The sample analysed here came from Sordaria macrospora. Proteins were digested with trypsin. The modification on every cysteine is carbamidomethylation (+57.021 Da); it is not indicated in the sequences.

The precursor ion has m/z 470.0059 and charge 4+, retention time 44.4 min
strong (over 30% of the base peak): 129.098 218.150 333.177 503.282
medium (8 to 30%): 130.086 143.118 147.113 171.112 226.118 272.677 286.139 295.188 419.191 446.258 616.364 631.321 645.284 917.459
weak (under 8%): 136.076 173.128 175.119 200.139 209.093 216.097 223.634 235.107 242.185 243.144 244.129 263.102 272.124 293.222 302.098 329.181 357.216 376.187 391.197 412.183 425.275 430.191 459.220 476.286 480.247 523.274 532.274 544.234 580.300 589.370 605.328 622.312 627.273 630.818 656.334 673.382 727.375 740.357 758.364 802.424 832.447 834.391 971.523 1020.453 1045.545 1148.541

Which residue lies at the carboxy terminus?
Residue: lysine (K).

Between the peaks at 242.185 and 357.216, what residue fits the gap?
A residue mass of 115.027, that of aspartate (D), matches the observed gap of 115.031.

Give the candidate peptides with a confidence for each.
IKDFLTNKDEGLGLDAK, 99%

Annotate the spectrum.
147.11 [y1] | 218.15 [y2] | 333.18 [y3] | 446.26 [y4] | 223.63 [y4^2] | 503.28 [y5] | 616.36 [y6] | 673.38 [y7] | 802.42 [y8] | 917.46 [y9] | 1045.55 [y10] | 523.27 [y10^2] | 580.30 [y11^2] | 630.82 [y12^2] | 242.19 [b2] | 357.22 [b3] | 832.45 [b7] | 631.32 [b11^2] | 130.09 [y1-NH3] | 200.14 [y2-H2O] | 243.14 [y5-H2O^2] | 244.13 [b4-NH3^2] | 622.31 [b11-H2O^2] | 143.12 [internal GL-CO] | 171.11 [internal GL] | 216.10 [internal TN] | 235.11 [internal DF-CO] | 263.10 [internal DF] | 286.14 [internal GLD] | 302.10 [internal DEG] | 329.18 [internal LTN] | 376.19 [internal DFL] | 391.20 [internal KDF] | 430.19 [internal KDEG] | 459.22 [internal TNKD]

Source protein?
SUI1 domain-containing protein (SMACR_05425, A0A8S8ZEB6), residues 204 to 220.

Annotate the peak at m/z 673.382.
m/z 673.382 is labelled y7, which refers to the last 7 residues (GLGLDAK), charge 1+.